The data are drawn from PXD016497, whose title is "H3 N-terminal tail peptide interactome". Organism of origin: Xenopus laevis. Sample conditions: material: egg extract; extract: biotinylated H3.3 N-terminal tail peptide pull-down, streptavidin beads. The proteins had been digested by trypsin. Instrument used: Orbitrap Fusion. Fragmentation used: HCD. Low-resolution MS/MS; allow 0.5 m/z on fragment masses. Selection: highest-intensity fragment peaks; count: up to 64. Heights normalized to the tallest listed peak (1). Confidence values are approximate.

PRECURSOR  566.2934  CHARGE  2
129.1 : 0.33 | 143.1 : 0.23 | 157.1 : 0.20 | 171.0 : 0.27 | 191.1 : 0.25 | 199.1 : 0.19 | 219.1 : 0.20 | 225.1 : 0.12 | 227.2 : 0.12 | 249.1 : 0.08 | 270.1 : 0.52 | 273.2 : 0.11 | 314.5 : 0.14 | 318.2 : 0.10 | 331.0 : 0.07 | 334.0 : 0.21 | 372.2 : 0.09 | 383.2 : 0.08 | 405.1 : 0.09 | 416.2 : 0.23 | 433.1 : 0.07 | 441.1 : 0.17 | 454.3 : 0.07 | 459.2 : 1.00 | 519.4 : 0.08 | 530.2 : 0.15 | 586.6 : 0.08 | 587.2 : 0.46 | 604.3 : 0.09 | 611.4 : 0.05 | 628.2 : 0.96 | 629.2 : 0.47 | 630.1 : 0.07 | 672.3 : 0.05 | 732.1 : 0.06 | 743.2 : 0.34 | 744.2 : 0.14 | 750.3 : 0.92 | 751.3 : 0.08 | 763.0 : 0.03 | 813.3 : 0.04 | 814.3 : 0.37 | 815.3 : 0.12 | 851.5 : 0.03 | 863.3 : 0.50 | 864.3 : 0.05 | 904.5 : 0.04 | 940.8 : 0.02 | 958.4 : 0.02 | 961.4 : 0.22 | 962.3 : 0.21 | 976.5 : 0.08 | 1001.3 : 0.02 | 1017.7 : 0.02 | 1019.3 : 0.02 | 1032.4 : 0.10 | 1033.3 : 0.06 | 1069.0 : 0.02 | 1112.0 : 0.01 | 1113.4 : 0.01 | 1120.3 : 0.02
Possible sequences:
  VAFADPDIQR	secure, 99%
PTMs: none
Chemical formula: C50H78N14O16
Calculated monoisotopic mass: 1130.5720 Da
Error: +0.2 ppm
Bonds covered: 6 of 9
Measured neutral mass: 1130.572 Da
Marked peaks: 143.1: a_2 | 171.0: b_2 | 314.5: y_5^2 | 318.2: b_3 | 372.2: y_6^2 | 416.2: y_3 | 611.4: y_5-NH3 | 628.2: y_5 | 629.2: y_5 isotope | 743.2: y_6 | 744.2: y_6 isotope | 814.3: y_7 | 815.3: y_7 isotope | 961.4: y_8 | 1032.4: y_9 | 1033.3: y_9 isotope